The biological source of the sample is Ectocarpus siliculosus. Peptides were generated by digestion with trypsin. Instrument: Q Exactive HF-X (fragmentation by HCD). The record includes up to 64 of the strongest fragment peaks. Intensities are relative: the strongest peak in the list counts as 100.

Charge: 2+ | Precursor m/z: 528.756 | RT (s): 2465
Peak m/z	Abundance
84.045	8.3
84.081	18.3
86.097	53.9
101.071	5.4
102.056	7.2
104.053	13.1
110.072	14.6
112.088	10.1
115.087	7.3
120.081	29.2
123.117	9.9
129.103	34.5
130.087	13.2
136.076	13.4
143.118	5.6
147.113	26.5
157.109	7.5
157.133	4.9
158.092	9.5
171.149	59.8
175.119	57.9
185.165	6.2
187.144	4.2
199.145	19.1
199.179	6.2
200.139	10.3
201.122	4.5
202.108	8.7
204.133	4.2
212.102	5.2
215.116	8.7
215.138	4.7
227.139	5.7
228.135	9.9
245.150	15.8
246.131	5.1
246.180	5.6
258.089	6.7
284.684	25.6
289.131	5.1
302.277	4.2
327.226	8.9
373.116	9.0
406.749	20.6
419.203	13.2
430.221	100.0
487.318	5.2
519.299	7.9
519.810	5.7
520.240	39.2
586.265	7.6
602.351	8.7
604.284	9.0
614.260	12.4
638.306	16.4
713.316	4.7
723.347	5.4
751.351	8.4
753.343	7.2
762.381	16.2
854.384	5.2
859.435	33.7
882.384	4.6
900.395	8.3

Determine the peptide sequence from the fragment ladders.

The 2+ precursor ion, m/z 528.756, has neutral mass 1055.497 Da.

Here is the y series, read from the C-terminus and starting from water plus a proton (19.018):
y1 175.119: +156.101 = R
y 638.306: +463.187 = a gap, left open
y 753.343: +115.037 = D
y 900.395: +147.052 = F
The gap from the last y ion to the whole peptide (MH+) is 156.11, which corresponds to R

Starting from a proton (1.007), the b series reads from the N-terminus:
b 419.203: +418.196 = a gap, left open
b 604.284: +185.081 = maybe A + N, or G + Q; order not shown
b 751.351: +147.067 = F
b 882.384: +131.033 = M
MH+ minus water minus the last b ion: 156.11 = R

Putting the steps together: RFD[185.081]FMR. This is not a full sequence.

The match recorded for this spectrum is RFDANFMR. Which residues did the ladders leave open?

AN weighs 185.080, for the gap of 185.081.
The whole peptide comes to 1055.497 Da, against 1055.497 measured.

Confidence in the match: confident, 99%
Matched peaks:
ion	m/z
imm M	104.053
imm R-NH3	112.088
imm F	120.081
y1-H2O	157.109
y1-NH3	158.092
y1	175.119
y2-NH3	289.131
b3	419.203
prec-NH3++	520.240
b5-H2O	586.265
b5	604.284
y5	638.306
b6	751.351
y6	753.343
b7	882.384
y7	900.395